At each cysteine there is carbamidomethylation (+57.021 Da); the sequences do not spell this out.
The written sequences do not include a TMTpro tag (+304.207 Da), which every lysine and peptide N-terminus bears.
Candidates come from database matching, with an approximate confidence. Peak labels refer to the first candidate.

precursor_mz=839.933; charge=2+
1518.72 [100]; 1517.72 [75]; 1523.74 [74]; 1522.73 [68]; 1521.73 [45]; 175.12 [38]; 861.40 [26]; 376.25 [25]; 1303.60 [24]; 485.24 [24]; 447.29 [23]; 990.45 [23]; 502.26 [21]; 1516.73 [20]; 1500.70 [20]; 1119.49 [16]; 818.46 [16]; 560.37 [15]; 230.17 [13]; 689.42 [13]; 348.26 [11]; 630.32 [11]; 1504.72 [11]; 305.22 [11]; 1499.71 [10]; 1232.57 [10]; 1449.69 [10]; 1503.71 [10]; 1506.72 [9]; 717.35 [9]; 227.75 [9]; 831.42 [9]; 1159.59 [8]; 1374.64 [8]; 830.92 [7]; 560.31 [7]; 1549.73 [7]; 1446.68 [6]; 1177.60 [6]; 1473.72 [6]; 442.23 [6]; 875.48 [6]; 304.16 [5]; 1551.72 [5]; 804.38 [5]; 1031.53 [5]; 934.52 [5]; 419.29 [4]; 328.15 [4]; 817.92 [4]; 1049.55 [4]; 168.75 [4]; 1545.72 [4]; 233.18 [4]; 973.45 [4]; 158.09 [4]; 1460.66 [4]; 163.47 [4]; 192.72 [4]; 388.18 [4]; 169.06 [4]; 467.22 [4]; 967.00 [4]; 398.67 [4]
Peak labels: 175.12 is y1 +R, 304.16 is y2 +E, 502.26 is y4 +PT, 630.32 is y5 +Q, 717.35 is y6 +S, 804.38 is y7 +S, 861.40 is y8 +G, 990.45 is y9 +E, 1119.49 is y10 +E, 1232.57 is y11 +L, 1303.60 is y12 +A, 376.25 is b1 +A, 447.29 is b2 +A, 560.37 is b3 +L, 689.42 is b4 +E, 818.46 is b5 +E, 875.48 is b6 +G, 1049.55 is b8 +SS, 1177.60 is b9 +Q, 158.09 is y1-NH3, 388.18 is y3-NH3, 485.24 is y4-NH3, 1031.53 is b8-H2O, 1159.59 is b9-H2O, 348.26 is a1, 419.29 is a2, 830.92 is precursor-H2O++, 831.42 is precursor-NH3++, 328.15 is internal PTE, 305.22 is cleaved tag
Best hit: AALEEGSSQPTER (almost certain)
Theoretical neutral mass: 1677.8494 Da; Explained intensity: 40%; Bond coverage: 11 of 12; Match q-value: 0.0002; Species: Homo sapiens

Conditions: The sample was sourced from Homo sapiens. Experimental condition: material: cells. Digestion enzyme: trypsin. Fragmentation was done with HCD.